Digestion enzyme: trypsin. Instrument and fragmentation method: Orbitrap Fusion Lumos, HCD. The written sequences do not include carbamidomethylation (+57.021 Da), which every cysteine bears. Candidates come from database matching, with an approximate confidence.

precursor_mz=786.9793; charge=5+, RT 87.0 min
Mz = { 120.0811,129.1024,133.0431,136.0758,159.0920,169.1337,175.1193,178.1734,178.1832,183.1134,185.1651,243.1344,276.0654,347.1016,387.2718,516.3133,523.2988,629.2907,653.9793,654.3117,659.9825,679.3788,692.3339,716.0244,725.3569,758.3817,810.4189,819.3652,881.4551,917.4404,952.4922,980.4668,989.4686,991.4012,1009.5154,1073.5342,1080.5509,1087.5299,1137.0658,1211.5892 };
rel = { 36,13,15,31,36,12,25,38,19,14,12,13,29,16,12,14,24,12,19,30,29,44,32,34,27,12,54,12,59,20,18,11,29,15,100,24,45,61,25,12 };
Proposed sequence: IRDEDKESTFGYVHGVSGPVVTACDMAGAAMYELVR (90%)
Elemental formula: C169H264N46O56S3; Precursor mass error: +5.5 ppm; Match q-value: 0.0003
Peak labels: 175.1193 = y1, 387.2718 = y3, 516.3133 = y4, 679.3788 = y5, 810.4189 = y6, 881.4551 = y7, 952.4922 = y8, 1009.5154 = y9, 1080.5509 = y10, 1211.5892 = y11, 629.2907 = b5, 917.4404 = b16²⁺, 989.4686 = b18²⁺, 659.9825 = b18³⁺, 692.3339 = b19³⁺, 1087.5299 = b20²⁺, 725.3569 = b20³⁺, 1137.0658 = b21²⁺, 758.3817 = b21³⁺, 980.4668 = b18-H2O²⁺, 243.1344 = internal EL, 276.0654 = internal CD, 347.1016 = internal ACD, 120.0811 = F immonium, 133.0431 = C(cam) immonium, 136.0758 = Y immonium